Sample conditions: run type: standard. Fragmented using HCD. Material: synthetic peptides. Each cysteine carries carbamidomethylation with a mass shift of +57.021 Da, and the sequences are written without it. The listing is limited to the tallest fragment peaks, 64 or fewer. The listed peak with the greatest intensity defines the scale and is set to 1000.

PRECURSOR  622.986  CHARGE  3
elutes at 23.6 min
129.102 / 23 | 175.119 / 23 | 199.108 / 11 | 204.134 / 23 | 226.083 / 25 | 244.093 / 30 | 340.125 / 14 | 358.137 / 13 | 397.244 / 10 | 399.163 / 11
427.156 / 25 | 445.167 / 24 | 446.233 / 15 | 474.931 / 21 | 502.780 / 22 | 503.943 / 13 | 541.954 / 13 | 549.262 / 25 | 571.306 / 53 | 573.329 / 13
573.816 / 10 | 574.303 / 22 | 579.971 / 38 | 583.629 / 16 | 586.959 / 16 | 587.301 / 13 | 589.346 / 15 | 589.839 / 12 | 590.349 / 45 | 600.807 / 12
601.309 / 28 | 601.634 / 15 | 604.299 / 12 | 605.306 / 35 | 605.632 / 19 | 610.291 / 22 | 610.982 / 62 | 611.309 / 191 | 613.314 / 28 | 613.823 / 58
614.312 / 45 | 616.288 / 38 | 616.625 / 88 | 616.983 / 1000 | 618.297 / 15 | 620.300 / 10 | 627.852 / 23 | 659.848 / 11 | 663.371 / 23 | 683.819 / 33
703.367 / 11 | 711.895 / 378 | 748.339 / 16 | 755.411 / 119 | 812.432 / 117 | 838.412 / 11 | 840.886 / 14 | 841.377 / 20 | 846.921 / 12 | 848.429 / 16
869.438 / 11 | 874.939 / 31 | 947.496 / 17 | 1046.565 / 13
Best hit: ENNSPALHIRSVSATDR
Confidence: secure, 99%
Modifications: none
Theoretical neutral mass: 1865.9344 Da
Explained intensity: 66%
Backbone bonds with an ion: 12 of 16
Residues whose order the peaks leave open: R10-V12, A14-D16
Matched peaks: y1 at 175.119, b2-H2O at 226.083, b2 at 244.093, b3-H2O at 340.125, b3 at 358.137, b4-H2O at 427.156, b4 at 445.167, y8++ at 446.233, y9++ at 502.780, y14+++ at 503.943, y15+++ at 541.954, y5 at 549.262, y10++ at 571.306, y16+++ at 579.971, b11-H2O++ at 601.309, precursor-H2O+++ at 616.983, y11++ at 627.852, b12++ at 659.848, y12++ at 663.371, b13++ at 703.367, y13++ at 711.895, y14++ at 755.411, y15++ at 812.432, b16-NH3++ at 838.412, b16++ at 846.921